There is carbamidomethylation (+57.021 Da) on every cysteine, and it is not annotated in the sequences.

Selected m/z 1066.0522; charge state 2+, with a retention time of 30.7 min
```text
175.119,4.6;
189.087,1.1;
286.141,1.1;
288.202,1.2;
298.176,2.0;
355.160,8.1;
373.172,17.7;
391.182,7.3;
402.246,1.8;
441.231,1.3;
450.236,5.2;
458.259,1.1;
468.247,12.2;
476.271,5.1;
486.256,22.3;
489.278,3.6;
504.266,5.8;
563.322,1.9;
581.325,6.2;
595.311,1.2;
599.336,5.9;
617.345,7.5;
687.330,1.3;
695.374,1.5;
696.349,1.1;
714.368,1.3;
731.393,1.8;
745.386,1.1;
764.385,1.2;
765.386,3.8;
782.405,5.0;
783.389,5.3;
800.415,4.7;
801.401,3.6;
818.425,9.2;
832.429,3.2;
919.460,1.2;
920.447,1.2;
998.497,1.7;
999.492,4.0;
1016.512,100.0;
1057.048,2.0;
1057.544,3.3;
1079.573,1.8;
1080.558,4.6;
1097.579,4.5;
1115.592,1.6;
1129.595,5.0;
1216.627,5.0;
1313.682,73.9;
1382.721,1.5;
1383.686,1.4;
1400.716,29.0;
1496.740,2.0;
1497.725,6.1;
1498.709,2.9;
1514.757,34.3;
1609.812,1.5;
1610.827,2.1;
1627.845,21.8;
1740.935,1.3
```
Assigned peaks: {"y9": 1016.512, "y12": 1313.682, "b15": 1514.757, "y13": 1400.716, "b5-H2O": 486.256, "y15": 1627.845, "b4-H2O": 373.172, "b8": 818.425, "b6": 617.345, "b4": 391.182, "b6-H2O": 599.336, "b5": 504.266, "a5": 476.271, "y11": 1216.627, "y10": 1129.595, "b8-H2O": 800.415, "y1": 175.119, "b11-H2O": 1097.579, "y9-NH3": 999.492, "b8-NH3": 801.401, "y4": 489.278, "p-NH3²⁺": 1057.544, "y7": 832.429, "p-H2O²⁺": 1057.048, "internal PSI": 298.176, "y3": 402.246, "b7": 731.393, "y9-H2O": 998.497, "b11": 1115.592, "y13-NH3": 1383.686, "b7-NH3": 714.368, "y16": 1740.935, "y2": 288.202, "y8": 919.460, "b2": 189.087}
What it could be:
1) STTTILNSPSIPSSQQSNIR (confidence 0.99)
Modifications: none | Elemental formula: C88H151N27O34 | Precursor mass error: -0.9 ppm | Backbone bonds with an ion: 16 of 19 | From protein: Uncharacterized protein (NEZAVI_LOCUS11039, A0A9P0MP64) | Protein positions: 956-975 | Taxon: Nezara viridula | Neutral mass: 2130.090 Da | Residues whose order the peaks leave open: S1-T2, S14-Q15

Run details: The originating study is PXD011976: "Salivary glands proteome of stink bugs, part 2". Species sampled: Nezara viridula. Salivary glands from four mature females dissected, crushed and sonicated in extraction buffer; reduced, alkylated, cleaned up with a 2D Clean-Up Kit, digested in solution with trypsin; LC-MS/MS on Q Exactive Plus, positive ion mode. Conditions of this sample: material: salivary glands; sex and stage: mature female; extract: soluble protein extract, trypsin digest. The protease here was trypsin. Measurements were performed with Q Exactive Plus as the instrument.